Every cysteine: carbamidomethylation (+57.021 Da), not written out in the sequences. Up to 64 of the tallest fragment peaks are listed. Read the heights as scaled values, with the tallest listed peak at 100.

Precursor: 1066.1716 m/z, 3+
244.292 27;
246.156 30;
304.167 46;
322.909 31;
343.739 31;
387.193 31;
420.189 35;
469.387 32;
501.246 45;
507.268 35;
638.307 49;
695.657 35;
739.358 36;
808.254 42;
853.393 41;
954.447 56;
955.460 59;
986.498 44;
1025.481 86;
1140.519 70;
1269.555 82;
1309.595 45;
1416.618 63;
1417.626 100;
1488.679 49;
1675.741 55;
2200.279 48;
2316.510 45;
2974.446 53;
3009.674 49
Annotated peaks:
m/z 246.156: y_2
m/z 507.268: y_4
m/z 638.307: y_5
m/z 739.358: y_6
m/z 853.393: y_7
m/z 954.447: y_8
m/z 1025.481: y_9
m/z 1140.519: y_10
m/z 1269.555: y_11
m/z 1416.618: y_12
m/z 1675.741: y_15
m/z 304.167: b_3
m/z 1309.595: b_13
m/z 501.246: b_6-H2O
m/z 1417.626: y_12 M+1
Assignment: GFVAGSPSNTYIDIVSTAFEDATNTMNFAR
Chance of being right: 0.90
Chemical formula: C140H210N36O48S
Calculated mass: 3195.4819 Da
Bonds covered: 13 of 29
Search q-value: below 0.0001
Neutral mass: 3195.493 Da
Order not fixed by the main ion series: G1-V3, A4-D13, I14-V15, S16-A18, N27-F28, A29-R30

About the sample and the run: The sample was digested using trypsin. The peptide ions were fragmented by HCD.